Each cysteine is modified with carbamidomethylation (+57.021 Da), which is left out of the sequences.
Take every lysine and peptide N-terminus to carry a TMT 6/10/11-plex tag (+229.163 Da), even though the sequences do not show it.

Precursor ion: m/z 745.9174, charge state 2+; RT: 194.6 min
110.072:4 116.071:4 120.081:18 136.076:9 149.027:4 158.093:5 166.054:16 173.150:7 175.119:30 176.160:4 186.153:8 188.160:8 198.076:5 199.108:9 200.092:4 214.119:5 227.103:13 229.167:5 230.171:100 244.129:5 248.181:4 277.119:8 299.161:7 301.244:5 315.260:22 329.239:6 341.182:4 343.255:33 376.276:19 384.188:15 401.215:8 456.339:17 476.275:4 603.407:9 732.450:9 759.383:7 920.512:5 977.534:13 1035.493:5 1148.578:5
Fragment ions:
cleaved tag	230.171
b1	343.255
y1	175.119
a1	315.260
immonium F	120.081
b2	456.339
y3-17	384.188
internal-PE	227.103
b7	977.534
b4	732.450
b3	603.407
internal-PE-28	199.108
internal-FE	277.119
y3	401.215
y7	759.383
y9	1035.493
b6	920.512
y1-17	158.093
y10	1148.578
Best hit: LLFEMGGIPER (firm)
Calculated mass: 1489.8166 Da; Matched intensity: 71%; Backbone bonds with an ion: 8 of 10; Residues the ladder does not order: M5-G6, P9-E10

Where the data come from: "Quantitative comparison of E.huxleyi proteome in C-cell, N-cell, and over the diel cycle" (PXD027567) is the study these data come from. Sampled organism(s): Emiliania huxleyi. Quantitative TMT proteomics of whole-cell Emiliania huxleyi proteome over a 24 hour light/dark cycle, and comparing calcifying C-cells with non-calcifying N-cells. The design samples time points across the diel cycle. Peptides were generated by digestion with trypsin. MS instrument: Q Exactive HF | fragmentation: HCD.